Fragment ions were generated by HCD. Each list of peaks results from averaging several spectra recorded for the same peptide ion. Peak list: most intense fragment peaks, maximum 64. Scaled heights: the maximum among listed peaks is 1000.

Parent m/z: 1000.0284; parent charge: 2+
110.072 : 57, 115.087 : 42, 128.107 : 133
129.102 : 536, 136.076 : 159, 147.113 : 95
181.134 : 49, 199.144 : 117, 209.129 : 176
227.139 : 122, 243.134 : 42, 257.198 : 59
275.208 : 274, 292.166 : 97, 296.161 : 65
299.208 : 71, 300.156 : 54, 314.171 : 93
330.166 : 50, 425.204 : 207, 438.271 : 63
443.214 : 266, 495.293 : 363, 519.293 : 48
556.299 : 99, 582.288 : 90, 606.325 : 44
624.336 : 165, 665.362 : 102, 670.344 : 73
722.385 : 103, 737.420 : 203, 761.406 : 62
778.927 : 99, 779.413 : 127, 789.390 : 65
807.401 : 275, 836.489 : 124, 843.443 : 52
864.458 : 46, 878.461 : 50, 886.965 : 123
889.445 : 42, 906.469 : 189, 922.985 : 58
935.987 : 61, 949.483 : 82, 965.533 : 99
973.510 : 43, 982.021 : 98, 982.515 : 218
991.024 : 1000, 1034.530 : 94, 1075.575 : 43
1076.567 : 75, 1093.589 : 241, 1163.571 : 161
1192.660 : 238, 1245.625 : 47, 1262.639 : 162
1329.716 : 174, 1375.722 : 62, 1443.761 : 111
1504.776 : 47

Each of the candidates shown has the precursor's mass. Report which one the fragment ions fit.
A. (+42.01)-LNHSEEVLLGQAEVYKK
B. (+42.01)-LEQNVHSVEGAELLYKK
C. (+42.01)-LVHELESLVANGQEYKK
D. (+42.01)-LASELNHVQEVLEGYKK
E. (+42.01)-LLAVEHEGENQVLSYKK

D: (+42.01)-LASELNHVQEVLEGYKK. Matching b and y ions: 5 for A, 4 for B, 4 for C, 30 for D and 4 for E.

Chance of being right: 0.99
Fragment ions:
prec-H2O++: 991.024
y1-H2O: 129.102
y4: 495.293
b7: 807.401
y2: 275.208
b4: 443.214
y9: 1093.589
y10: 1192.660
b4-H2O: 425.204
y6: 737.420
b8: 906.469
b2-H2O: 209.129
y11: 1329.716
y5: 624.336
b11: 1262.639
b10: 1163.571
immonium Y: 136.076
a1: 128.107
a7: 779.413
y7: 836.489
y15++: 886.965
b2: 227.139
a2: 199.144
y12: 1443.761
y12++: 722.385
y11++: 665.362
y8: 965.533
y13++: 778.927
b5: 556.299
int. YK: 292.166
y1: 147.113
b9: 1034.530
b3: 314.171
b10++: 582.288
y9-NH3: 1076.567
b6: 670.344
b7-H2O: 789.390
b3-H2O: 296.161
y3: 438.271
b12: 1375.722
y2-H2O: 257.198
immonium H: 110.072
int. LEG: 300.156
y14++: 843.443
int. SEL: 330.166
b13: 1504.776
y5-H2O: 606.325
y9-H2O: 1075.575
int. EL: 243.134
b8-NH3: 889.445